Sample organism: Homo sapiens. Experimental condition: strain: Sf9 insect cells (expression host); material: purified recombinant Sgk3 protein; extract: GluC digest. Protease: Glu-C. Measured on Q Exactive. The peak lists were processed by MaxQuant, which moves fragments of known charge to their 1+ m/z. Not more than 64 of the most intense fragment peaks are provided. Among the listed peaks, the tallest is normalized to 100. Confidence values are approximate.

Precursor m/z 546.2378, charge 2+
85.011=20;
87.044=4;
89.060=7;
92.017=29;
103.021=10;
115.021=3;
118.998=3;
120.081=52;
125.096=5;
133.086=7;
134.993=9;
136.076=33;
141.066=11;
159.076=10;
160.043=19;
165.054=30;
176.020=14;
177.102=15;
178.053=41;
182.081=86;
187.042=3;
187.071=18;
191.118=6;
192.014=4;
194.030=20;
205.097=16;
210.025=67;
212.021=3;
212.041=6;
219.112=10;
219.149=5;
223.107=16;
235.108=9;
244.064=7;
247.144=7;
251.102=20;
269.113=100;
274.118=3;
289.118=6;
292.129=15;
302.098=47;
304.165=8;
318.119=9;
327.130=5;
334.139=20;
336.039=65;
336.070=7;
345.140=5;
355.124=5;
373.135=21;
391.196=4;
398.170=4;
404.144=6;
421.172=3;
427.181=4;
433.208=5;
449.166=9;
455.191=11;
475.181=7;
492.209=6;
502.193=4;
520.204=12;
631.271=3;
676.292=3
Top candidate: ADDAFVGFSY - near certain
Calculated monoisotopic mass: 1090.4607 Da
Precursor mass error: +0.3 ppm
Intensity explained: 56%
From protein: Serine/threonine-protein kinase Sgk3 (SGK3, Q96BR1)
Position in protein: 478-487
Organism: Homo sapiens
Peptide ends: one end was not made by the enzyme
Stretches of unproven order: A1-D2, V6-G7
Fragment matches:
* 269.113 = y2
* 182.081 = y1
* 120.081 = immonium F
* 302.098 = b3
* 136.076 = immonium Y
* 373.135 = b4
* 251.102 = y2-H2O
* 334.139 = internal DAF
* 187.071 = b2
* 205.097 = internal GF
* 292.129 = internal GFS
* 177.102 = internal GF-CO
* 520.204 = b5
* 455.191 = y4-H2O
* 159.076 = a2
* 219.112 = internal AF
* 449.166 = internal DDAF
* 235.108 = internal FS
* 304.165 = internal FVG
* 247.144 = internal FV
* 191.118 = internal AF-CO
* 492.209 = a5
* 345.140 = a4
* 219.149 = internal FV-CO
* 433.208 = internal DAFV
* 355.124 = b4-H2O
* 398.170 = y3-H2O
* 391.196 = internal VGFS
* 502.193 = b5-H2O
* 676.292 = b7
* 274.118 = internal GFS-H2O